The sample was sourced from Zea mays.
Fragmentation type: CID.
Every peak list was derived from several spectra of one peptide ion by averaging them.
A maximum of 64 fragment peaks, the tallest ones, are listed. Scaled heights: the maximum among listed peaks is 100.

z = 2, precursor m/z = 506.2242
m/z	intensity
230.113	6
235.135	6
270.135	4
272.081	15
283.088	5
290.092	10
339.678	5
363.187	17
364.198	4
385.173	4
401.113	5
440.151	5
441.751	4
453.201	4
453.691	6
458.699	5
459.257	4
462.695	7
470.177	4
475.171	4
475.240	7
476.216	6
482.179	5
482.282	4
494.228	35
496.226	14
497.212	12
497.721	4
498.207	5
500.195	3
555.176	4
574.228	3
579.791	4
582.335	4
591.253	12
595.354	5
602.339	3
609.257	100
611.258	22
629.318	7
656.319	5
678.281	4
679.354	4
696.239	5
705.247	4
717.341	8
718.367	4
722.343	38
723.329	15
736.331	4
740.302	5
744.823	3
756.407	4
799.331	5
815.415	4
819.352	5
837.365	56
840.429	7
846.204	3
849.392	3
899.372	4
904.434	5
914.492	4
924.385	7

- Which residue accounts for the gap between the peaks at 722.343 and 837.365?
  The step is 115.022; aspartate (D) has residue mass 115.027 and matches it.

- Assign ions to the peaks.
  - y(3) +TSR, 363.19
- y(4) +M, 494.23
- y(5) +D, 609.26
- y(6) +L, 722.34
- y(7) +D, 837.37
- y(8) +S, 924.39
- y(8)²⁺, 462.70
- b(3) +SSD, 290.09
- y(4)-H2O, 476.22
- y(5)-H2O, 591.25
- y(7)-H2O, 819.35
- y(8)-H2O²⁺, 453.69
- b(3)-H2O, 272.08
- b(4)-H2O, 385.17
- b(5)-H2O, 500.20
- p-H2O²⁺, 497.21
- p-NH3²⁺, 497.72
- internal-DLDM, 475.17

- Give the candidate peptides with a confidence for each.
  SSDLDMTSR
Estimated confidence: firm

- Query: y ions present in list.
  y3, y4, y5, y6, y7 and y8.

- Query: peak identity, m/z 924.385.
  m/z 924.385 is labelled y(8), which refers to the last 8 residues (SDLDMTSR), charge 1+.

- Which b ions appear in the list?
  b3.

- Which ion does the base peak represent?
  m/z 609.257: y(5), the last 5 residues (DMTSR), charge 1+.